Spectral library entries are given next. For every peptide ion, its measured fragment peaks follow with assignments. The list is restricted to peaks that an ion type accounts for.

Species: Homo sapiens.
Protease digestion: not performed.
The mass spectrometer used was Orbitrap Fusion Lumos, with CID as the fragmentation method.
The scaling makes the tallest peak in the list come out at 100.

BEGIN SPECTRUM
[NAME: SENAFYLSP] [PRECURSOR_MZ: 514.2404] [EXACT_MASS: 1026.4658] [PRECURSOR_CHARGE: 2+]
Ion m/z, Rel. Int., assignment
203.1027, 14, y2
316.1882, 2, y3
402.1632, 9, b4
461.2378, 7, y4-H2O
479.2500, 88, y4
531.2184, 8, b5-H2O
532.2055, 5, b5-NH3
549.2306, 100, b5
608.3069, 2, y5-H2O
626.3189, 11, y5
712.2957, 9, b6
793.3889, 5, y7-H2O
808.3546, 2, b7-NH3
825.3786, 28, b7
894.3965, 6, b8-H2O
895.3869, 7, b8-NH3
912.4101, 39, b8
END SPECTRUM
P(correct): 99%

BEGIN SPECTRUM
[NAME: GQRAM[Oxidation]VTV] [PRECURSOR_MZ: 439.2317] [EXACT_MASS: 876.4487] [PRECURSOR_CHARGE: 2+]
Ion m/z, Rel. Int., assignment
186.0874, 1, b2
201.1235, 6, y2-H2O
219.1338, 25, y2
300.1911, 1, y3-H2O
318.2017, 6, y3
342.1884, 5, b3
371.6865, 27, b7-H2O²⁺
372.1815, 13, b7-NH3²⁺
380.6918, 100, b7²⁺
407.2292, 8, parent-CH4SO²⁺
413.2248, 3, b4
465.2396, 1, y4
536.2745, 3, y5
560.2607, 18, b5
659.3295, 50, b6
692.3769, 4, y6
742.3659, 4, b7-H2O
760.3771, 21, b7
END SPECTRUM
P(correct): 99%

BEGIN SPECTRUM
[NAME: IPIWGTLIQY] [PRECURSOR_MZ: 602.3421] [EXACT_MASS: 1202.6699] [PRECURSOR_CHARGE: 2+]
Ion m/z, Rel. Int., assignment
182.0812, 19, y1
292.1293, 17, y2-H2O
293.1131, 11, y2-NH3
310.1393, 29, y2
324.2282, 3, b3
423.2242, 8, y3
510.3070, 3, b4
567.3334, 12, b5
620.3350, 9, y5-NH3
781.4602, 32, b7
876.5356, 3, b8-H2O
880.4536, 5, y7
894.5458, 70, b8
1022.6039, 100, b9
END SPECTRUM
P(correct): 99%